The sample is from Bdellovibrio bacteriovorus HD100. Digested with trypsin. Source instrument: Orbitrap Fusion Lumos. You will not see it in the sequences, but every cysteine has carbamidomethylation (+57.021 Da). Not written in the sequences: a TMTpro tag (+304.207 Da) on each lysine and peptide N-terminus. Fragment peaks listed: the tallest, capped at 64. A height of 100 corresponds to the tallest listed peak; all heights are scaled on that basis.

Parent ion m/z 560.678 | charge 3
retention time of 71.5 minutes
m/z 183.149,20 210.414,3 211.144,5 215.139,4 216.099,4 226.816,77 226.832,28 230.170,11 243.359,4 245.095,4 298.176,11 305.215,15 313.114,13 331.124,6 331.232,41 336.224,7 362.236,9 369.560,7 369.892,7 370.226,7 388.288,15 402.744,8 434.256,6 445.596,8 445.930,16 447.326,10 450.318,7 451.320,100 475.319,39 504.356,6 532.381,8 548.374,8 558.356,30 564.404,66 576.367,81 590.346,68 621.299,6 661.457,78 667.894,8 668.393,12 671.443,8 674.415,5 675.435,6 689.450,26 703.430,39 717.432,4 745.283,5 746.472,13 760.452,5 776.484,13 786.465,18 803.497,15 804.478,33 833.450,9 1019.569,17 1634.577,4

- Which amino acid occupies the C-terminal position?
  The residue is lysine (K).

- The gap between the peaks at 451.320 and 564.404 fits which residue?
  Subtraction gives 113.084, which matches the residue mass of leucine or isoleucine (L/I) (113.084).

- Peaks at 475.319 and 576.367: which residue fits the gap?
  The gap equals 101.048 and corresponds to threonine (T), which has a residue mass of 101.048.

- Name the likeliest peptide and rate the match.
  GLTIGGTDPLK
Conf.: very high, 99%
Lower-ranked matches: -

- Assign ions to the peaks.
  internal PL-CO at 183.15; internal PL at 211.14; internal LT at 215.14; internal GGT at 216.10; intact tag at 305.22; internal GGTD at 331.12; y3²⁺ at 331.23; b1 at 362.24; a2 at 447.33; y1 at 451.32; b2 at 475.32; a3 at 548.37; b3-H2O at 558.36; y2 at 564.40; b3 at 576.37; y3 at 661.46; b4-H2O at 671.44; b4 at 689.45; b5 at 746.47; y4 at 776.48; b6 at 803.50; b8 at 1019.57

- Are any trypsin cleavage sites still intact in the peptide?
  Missed cleavages: none.